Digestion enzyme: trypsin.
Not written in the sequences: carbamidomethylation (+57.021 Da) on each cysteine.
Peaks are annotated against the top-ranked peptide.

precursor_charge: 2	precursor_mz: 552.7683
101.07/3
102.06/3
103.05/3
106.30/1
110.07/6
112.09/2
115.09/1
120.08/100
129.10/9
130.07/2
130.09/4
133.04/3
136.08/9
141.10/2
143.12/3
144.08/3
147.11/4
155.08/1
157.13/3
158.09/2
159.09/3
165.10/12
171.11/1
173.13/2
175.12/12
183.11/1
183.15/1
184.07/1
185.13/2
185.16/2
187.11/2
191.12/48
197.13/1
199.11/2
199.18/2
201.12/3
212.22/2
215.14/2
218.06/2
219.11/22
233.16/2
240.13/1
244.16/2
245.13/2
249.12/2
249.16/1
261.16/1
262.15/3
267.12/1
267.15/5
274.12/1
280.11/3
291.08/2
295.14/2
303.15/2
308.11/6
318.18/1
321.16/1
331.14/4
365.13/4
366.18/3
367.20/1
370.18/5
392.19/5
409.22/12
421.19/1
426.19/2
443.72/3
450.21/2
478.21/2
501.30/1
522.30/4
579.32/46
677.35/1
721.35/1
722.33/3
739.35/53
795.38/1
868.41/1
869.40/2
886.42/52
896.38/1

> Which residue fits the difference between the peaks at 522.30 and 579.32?
The two peaks differ by 57.02; this matches glycine (G), residue mass 57.02.

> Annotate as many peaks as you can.
175.12 y1 +R, 262.15 y2 +S, 409.22 y3 +F, 522.30 y4 +I, 579.32 y5 +G, 739.35 y6 +C, 370.18 y6++, 886.42 y7 +F, 443.72 y7++, 219.11 b2 +AF, 366.18 b3 +F, 158.09 y1-NH3, 245.13 y2-NH3, 392.19 y3-NH3, 721.35 y6-H2O, 722.33 y6-NH3, 868.41 y7-H2O, 869.40 y7-NH3, 191.12 a2, 143.12 internal GI-CO, 171.11 internal GI, 218.06 internal CG, 233.16 internal IF-CO, 261.16 internal IF, 267.15 internal FF-CO, 280.11 internal FC-CO, 295.14 internal FF, 308.11 internal FC, 318.18 internal GIF, 331.14 internal CGI, 365.13 internal FCG, 478.21 internal FCGI, 112.09 Imm-R-NH3, 120.08 Imm-F, 133.04 Imm-C(cam)

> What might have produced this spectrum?
AFFCGIFSR
Confidence: almost certain, 99%
Alternatives: nothing close

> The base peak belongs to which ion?
The annotation at m/z 120.08 is Imm-F, which stands for the immonium ion of phenylalanine.

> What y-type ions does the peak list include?
y1, y2, y3, y4, y5, y6 and y7.